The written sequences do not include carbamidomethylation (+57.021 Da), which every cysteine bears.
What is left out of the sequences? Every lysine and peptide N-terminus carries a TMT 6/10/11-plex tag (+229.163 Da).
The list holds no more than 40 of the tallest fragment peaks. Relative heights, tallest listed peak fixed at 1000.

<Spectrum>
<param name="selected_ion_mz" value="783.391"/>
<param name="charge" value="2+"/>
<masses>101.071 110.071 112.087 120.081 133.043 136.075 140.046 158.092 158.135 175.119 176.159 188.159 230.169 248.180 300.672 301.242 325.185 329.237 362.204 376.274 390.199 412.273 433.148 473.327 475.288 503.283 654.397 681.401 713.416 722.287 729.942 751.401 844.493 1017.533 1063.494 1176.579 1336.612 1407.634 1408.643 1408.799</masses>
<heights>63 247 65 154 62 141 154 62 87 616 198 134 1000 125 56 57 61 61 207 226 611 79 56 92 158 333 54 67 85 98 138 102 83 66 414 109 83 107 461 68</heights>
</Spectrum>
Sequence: CIPLNW(+3.99)VCDR, 90%
Modified residues: oxidation to kynurenine on W6
Calculated mass: 1564.7693 Da
Share of listed intensity explained: 57%
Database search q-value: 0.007
Protein match: Uncharacterized protein (NEMVEDRAFT_v1g107027, A7S6X5)
Precursor neutral mass: 1564.767 Da
Annotation: imm(R-NH3) 112.09, imm(C(cam)) 133.04, y1-NH3+ 158.09, y1+ 175.12, intact tag 230.17, internal PLN 325.19, a1+ 362.20, b1+ 390.20, y3-NH3+ 433.15, a2+ 475.29, b2+ 503.28, b4+ 713.42, y5-NH3+ 722.29, b6+ 1017.53, y8+ 1063.49, y9+ 1176.58

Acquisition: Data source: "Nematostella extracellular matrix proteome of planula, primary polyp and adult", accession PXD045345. Organism of origin: Nematostella vectensis. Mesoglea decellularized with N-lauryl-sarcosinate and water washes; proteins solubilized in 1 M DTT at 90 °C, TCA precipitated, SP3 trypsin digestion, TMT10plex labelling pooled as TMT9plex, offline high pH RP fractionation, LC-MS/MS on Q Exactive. Recorded for this sample: material: decellularized mesoglea (extracellular matrix). The protein sample was treated with trypsin for digestion. Mass spectrometer: Q Exactive.